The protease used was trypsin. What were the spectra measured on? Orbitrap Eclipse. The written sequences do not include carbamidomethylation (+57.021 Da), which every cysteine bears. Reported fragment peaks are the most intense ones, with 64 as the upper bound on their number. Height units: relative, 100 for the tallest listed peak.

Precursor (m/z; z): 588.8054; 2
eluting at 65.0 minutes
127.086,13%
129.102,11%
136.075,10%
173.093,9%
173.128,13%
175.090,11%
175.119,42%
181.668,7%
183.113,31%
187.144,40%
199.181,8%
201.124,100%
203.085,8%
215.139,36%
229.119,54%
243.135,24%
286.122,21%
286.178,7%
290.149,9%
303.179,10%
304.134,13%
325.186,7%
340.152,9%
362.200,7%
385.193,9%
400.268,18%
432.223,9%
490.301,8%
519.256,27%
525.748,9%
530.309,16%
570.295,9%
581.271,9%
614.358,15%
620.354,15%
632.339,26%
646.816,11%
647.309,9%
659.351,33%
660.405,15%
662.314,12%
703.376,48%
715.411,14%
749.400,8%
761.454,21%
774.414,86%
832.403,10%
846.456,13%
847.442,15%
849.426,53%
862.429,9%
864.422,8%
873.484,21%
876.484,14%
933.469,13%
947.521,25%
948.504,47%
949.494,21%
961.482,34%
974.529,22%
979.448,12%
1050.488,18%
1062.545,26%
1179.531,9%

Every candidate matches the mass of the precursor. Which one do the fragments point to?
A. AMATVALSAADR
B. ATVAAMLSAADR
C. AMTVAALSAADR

Best fit: C

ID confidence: 0.99
Ion assignments: 175.119 [y1], 290.149 [y2], 432.223 [y4], 519.256 [y5], 632.339 [y6], 703.376 [y7], 774.414 [y8], 873.484 [y9], 974.529 [y10], 203.085 [b2], 304.134 [b3], 286.122 [b3-18], 385.193 [b4-18], 175.090 [a2]
Likely interfering peptide: EVEILEADDEGYPKR (3+, m/z 588.29): 229.119 [b2], 400.268 [y3], 620.354 [y5], 749.400 [y6], 864.422 [y7], 979.448 [y8], 1050.488 [y9], 1179.531 [y10]